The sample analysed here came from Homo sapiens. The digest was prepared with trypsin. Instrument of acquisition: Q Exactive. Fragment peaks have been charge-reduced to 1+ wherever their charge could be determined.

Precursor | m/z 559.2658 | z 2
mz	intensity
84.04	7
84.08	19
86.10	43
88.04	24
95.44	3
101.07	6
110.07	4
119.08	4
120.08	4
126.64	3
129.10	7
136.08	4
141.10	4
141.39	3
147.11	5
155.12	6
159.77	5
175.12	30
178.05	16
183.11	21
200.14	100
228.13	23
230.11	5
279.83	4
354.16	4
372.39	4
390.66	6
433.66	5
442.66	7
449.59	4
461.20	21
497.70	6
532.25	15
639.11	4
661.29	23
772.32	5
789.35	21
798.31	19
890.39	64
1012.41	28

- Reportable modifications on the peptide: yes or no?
  Negative.

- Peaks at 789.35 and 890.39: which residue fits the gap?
  The residue matching the gap of 101.04 is threonine (T), residue mass 101.05.

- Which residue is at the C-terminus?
  Arginine, R.

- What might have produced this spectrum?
  NLTQENQDR
Assignment confidence: almost certain
Other contenders: -

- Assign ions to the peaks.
  175.12: y1+, 532.25: y4+, 661.29: y5+, 789.35: y6+, 890.39: y7+, 228.13: b2+, 772.32: y6-NH3+, 200.14: a2+, 230.11: int(TQ), 84.04: Imm-E-H2O, 86.10: Imm-L/I, 88.04: Imm-D, 101.07: Imm-Q